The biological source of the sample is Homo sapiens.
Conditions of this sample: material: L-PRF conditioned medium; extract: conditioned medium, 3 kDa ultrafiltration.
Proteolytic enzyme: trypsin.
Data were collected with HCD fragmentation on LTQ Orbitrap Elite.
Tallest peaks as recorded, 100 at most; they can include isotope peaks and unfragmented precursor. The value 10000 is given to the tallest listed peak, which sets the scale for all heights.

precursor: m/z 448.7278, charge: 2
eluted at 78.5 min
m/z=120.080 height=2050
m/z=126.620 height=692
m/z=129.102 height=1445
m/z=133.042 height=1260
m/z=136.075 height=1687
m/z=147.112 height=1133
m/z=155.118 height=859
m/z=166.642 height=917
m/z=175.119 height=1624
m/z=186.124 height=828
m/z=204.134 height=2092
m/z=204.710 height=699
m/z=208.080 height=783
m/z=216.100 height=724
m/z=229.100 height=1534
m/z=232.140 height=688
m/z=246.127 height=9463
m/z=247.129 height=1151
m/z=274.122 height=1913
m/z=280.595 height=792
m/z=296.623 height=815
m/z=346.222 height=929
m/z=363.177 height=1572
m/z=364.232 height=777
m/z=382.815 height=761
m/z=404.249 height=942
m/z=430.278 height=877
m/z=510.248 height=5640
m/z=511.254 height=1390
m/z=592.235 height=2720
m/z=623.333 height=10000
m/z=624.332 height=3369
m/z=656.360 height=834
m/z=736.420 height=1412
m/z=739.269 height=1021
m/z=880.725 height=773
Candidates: {"C[Carbamidomethyl]LLFMGR": "99%"}
Chemical formula: C39H65N11O9S2
Precursor error: +0.3 ppm
Explained intensity: 63%
Cleavages seen: 6 of 6
Peptide ends: one end was not made by the enzyme
Order not shown by the fragments: none
Marked peaks: 120.080 = immonium F, 133.042 = a(1), 175.119 = y(1), 232.140 = y(2), 246.127 = a(2), 247.129 = a(2) isotope, 274.122 = b(2), 363.177 = y(3), 510.248 = y(4), 511.254 = y(4) isotope, 623.333 = y(5), 624.332 = y(5) isotope, 736.420 = y(6)